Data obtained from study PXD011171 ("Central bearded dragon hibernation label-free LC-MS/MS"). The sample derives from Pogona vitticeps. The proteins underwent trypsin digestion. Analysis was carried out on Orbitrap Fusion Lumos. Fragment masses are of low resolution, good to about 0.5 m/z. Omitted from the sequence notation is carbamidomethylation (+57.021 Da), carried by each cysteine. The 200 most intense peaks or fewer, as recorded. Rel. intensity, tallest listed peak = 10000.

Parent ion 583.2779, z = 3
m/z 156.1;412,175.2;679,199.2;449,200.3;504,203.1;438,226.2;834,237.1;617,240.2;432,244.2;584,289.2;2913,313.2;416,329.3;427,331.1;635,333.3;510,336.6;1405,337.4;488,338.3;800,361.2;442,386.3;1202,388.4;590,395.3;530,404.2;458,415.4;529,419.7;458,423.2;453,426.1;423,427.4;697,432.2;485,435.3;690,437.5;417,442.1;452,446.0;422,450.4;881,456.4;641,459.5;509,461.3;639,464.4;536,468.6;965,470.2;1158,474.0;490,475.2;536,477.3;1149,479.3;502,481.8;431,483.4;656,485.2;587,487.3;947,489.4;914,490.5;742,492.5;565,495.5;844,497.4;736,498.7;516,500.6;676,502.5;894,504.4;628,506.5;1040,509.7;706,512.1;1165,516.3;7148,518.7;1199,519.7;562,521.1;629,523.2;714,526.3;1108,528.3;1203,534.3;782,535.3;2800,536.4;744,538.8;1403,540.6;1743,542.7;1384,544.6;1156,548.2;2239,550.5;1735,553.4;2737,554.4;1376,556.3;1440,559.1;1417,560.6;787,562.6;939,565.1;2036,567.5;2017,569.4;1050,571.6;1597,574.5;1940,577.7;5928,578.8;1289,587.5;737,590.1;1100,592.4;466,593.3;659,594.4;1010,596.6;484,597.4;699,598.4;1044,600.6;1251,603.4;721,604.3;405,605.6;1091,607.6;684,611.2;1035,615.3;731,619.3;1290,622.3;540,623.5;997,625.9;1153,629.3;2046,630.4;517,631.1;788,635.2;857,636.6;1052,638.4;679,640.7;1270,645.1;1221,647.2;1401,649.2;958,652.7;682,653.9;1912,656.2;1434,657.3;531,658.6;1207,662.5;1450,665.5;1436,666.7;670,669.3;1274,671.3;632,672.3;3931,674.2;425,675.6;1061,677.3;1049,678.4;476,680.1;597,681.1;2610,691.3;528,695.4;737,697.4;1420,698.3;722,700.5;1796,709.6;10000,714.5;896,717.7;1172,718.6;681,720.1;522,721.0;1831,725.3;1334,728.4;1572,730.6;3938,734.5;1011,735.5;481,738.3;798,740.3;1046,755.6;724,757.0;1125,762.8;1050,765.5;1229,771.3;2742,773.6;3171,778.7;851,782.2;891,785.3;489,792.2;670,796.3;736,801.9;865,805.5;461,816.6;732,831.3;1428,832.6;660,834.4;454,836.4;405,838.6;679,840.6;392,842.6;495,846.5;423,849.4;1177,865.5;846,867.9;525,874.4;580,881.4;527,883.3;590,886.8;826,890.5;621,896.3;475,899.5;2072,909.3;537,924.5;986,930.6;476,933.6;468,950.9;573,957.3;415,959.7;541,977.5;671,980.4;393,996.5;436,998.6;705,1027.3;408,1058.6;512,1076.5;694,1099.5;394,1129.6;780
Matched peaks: 203.1 b(2), 289.2 y(2), 404.2 y(3), 450.4 y(7)++, 489.4 b(5) or b(9)++, 516.3 y(13)+++, 535.3 y(4), 536.4 y(4) iso1, 538.8 b(10)++, 550.5 y(9)++, 577.7 p-H2O+++, 649.2 b(6), 672.3 y(5), 681.1 y(11)++, 709.6 y(12)++, 730.6 b(13)++, 773.6 y(13)++, 849.4 b(8), 899.5 y(7), 977.5 b(9), 998.6 y(8), 1099.5 y(9)
Match: SDKGTCTVKVHMDNR
Assignment confidence: 0.99
Formula: C69H118N24O25S2
Precursor error: -1.3 ppm
Protein match: T-kininogen 1-like (LOC110088341, A0A6J0V005)
Protein positions: 213-227
Observed mass: 1746.812 Da